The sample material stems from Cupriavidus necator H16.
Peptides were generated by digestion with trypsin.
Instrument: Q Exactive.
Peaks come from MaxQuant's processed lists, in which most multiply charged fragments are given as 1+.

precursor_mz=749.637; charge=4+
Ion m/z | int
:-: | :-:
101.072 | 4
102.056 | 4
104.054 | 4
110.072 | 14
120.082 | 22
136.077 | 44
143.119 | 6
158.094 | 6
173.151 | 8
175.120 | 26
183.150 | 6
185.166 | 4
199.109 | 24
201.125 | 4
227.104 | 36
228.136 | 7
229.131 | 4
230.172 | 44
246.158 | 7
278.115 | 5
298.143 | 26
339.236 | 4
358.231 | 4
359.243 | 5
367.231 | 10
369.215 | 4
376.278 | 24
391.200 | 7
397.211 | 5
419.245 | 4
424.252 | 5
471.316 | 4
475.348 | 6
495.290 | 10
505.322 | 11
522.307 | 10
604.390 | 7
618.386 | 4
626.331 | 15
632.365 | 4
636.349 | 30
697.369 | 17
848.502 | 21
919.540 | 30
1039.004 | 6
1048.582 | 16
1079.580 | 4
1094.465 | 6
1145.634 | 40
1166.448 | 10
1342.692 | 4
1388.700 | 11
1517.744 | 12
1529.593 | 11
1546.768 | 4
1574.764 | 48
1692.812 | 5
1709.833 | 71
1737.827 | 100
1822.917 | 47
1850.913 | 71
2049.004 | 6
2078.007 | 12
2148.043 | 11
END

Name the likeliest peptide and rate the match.
#1 (tmt)-HGAMAVTGYRDEGYLPEAVLNYLAR | 99%

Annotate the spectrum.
{"175.120": "y1 +R", "246.158": "y2 +A", "359.243": "y3 +L", "522.307": "y4 +Y", "636.349": "y5 +N", "848.502": "y7 +VL", "919.540": "y8 +A", "1048.582": "y9 +E", "1145.634": "y10 +P", "367.231": "b1 +(tmt)-H", "424.252": "b2 +G", "495.290": "b3 +A", "626.331": "b4 +M", "697.369": "b5 +A", "1388.700": "b11", "1517.744": "b12 +E", "1574.764": "b13 +G", "1737.827": "b14 +Y", "1850.913": "b15 +L", "1039.004": "b17++ +PE", "2148.043": "b18 +A", "158.094": "y1-NH3", "229.131": "y2-NH3", "339.236": "a1", "1546.768": "a13", "1709.833": "a14", "1822.917": "a15", "199.109": "int. PE-CO", "201.125": "int. VT", "227.104": "int. PE", "228.136": "int. LN", "278.115": "int. NY", "298.143": "int. PEA", "391.200": "int. LNY", "397.211": "int. PEAV", "102.056": "immonium E", "104.054": "immonium M", "110.072": "immonium H", "136.077": "immonium Y", "230.172": "cleaved tag"}

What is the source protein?
Glutamate--tRNA ligase (gltX, Q0K926), residues 248 to 272.

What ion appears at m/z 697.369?
Peak m/z 697.369 -> b5: the first 5 residues (HGAMA), charge 1+.

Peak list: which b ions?
b1, b2, b3, b4, b5, b11, b12, b13, b14, b15, b17 and b18.